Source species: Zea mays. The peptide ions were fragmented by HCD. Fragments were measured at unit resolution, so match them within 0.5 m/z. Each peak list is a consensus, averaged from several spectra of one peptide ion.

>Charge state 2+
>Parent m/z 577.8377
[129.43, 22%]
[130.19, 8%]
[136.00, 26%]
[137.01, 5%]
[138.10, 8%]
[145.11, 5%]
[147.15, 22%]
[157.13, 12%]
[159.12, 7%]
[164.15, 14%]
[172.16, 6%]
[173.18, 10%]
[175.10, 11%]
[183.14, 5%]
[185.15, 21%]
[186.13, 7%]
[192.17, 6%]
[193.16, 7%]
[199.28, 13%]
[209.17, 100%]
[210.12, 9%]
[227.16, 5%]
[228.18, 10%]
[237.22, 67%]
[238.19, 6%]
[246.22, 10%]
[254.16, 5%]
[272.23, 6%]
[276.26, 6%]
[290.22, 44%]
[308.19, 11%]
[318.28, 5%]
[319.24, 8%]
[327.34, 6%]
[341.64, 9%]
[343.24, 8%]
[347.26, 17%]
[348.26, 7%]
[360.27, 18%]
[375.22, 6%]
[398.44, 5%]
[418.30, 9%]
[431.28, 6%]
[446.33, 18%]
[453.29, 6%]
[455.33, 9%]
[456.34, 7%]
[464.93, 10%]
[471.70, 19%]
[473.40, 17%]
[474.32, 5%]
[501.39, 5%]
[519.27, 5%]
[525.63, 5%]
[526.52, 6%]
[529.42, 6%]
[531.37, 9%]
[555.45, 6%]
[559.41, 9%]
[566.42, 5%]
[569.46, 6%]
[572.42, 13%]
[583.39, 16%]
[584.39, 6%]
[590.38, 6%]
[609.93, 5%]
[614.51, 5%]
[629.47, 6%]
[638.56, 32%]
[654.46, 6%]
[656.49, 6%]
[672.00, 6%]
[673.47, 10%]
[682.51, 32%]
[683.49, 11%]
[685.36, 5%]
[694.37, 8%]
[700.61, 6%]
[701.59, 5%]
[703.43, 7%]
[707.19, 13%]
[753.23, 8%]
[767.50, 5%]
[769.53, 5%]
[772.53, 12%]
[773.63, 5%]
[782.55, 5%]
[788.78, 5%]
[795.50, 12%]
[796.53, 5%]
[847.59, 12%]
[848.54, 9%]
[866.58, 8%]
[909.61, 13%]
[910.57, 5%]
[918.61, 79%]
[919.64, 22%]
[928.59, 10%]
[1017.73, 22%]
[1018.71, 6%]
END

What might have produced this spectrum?
HVAFQVLNVK - 0.99

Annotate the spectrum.
147.15 (y1), 246.22 (y2), 360.27 (y3), 473.40 (y4), 572.42 (y5), 847.59 (y7), 918.61 (y8), 1017.73 (y9), 237.22 (b2), 308.19 (b3), 455.33 (b4), 583.39 (b5), 682.51 (b6), 795.50 (b7), 909.61 (b8), 343.24 (y3-NH3), 290.22 (b3-H2O), 566.42 (b5-NH3), 209.17 (a2), 654.46 (a6), 767.50 (a7), 474.32 (y4 isotope), 584.39 (b5 isotope), 796.53 (b7 isotope), 848.54 (y7 isotope), 910.57 (b8 isotope), 919.64 (y8 isotope), 1018.71 (y9 isotope)

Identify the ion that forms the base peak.
The m/z 209.17 peak is a2, meaning the first 2 residues (HV), charge 1+, minus CO.

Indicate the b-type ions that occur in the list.
b2, b3, b4, b5, b6, b7 and b8.

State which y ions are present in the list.
y1, y2, y3, y4, y5, y7, y8 and y9.

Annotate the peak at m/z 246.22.
m/z 246.22 is y2: the last 2 residues (VK), charge 1+.